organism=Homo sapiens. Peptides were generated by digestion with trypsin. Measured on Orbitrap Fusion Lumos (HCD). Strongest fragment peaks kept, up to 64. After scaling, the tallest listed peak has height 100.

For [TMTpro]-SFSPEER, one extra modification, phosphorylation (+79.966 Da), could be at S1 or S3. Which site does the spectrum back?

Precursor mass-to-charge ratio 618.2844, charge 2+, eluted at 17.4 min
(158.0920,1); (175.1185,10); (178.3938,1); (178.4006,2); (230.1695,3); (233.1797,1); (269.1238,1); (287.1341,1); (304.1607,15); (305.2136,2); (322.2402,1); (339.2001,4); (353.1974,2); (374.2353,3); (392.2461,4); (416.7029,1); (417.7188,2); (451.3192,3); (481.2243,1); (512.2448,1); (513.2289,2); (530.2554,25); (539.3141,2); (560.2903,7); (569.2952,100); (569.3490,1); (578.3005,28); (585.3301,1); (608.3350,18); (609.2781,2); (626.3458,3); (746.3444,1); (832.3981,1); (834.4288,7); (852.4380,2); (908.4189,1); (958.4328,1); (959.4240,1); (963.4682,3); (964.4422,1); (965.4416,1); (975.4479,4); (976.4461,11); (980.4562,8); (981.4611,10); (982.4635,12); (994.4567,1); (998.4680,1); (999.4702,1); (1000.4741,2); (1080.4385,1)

The modified site is S3, giving [TMTpro]-SFS[Phospho]PEER. b1 at 392.2461 and b2 at 539.3141: consistent with S3, not with S1.

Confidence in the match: secure, 99%
Fragment assignments: 158.0920 -> y1-NH3, 175.1185 -> y1, 287.1341 -> y2-NH3, 304.1607 -> y2, 305.2136 -> intact tag, 392.2461 -> b1, 512.2448 -> y4-H2O, 513.2289 -> y4-NH3, 530.2554 -> y4, 539.3141 -> b2, 569.2952 -> p-H3PO4^2, 608.3350 -> b3-H3PO4, 609.2781 -> p-H2O^2, 746.3444 -> y6-H3PO4, 834.4288 -> b5-H3PO4, 963.4682 -> b6-H3PO4